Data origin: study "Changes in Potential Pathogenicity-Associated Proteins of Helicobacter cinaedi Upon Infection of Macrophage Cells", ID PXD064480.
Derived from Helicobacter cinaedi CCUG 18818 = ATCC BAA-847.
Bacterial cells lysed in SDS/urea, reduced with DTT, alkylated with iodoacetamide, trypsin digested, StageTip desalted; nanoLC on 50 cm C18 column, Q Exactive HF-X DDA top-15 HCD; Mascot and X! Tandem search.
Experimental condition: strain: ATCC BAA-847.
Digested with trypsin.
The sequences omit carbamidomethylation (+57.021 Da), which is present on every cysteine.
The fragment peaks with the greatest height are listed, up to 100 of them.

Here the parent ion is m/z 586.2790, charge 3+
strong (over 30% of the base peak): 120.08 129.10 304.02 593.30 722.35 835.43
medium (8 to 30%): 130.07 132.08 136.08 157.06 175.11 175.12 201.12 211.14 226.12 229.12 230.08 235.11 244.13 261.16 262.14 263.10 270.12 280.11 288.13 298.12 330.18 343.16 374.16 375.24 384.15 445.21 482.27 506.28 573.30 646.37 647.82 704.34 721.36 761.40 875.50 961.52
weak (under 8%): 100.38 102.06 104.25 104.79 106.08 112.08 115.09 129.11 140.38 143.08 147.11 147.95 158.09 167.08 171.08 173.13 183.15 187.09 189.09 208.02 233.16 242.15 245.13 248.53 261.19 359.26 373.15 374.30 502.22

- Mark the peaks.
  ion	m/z
a1+	102.06
imm F	120.08
y1-NH3+	158.09
y1+	175.12
y2-NH3+	245.13
a2+	288.13
b2-H2O+	298.12
y3+	375.24
y8++	482.27
y4+	506.28
y5+	593.30
y11++	647.82
y6-H2O+	704.34
y12++	721.36
y6+	722.35
y7+	835.43

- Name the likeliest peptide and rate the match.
  - EWFDTDKIESMLSR, probability 99%

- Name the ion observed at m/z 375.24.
  The ion y3+ gives the peak at m/z 375.24; it corresponds to the last 3 residues (LSR), charge 1+.

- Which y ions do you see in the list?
  y1, y3, y4, y5, y6, y7, y8, y11 and y12.

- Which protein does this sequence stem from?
  Uncharacterized protein (HCCG_01700, A0ABN0BC06), residues 48 to 61 (shared; other genes: 1).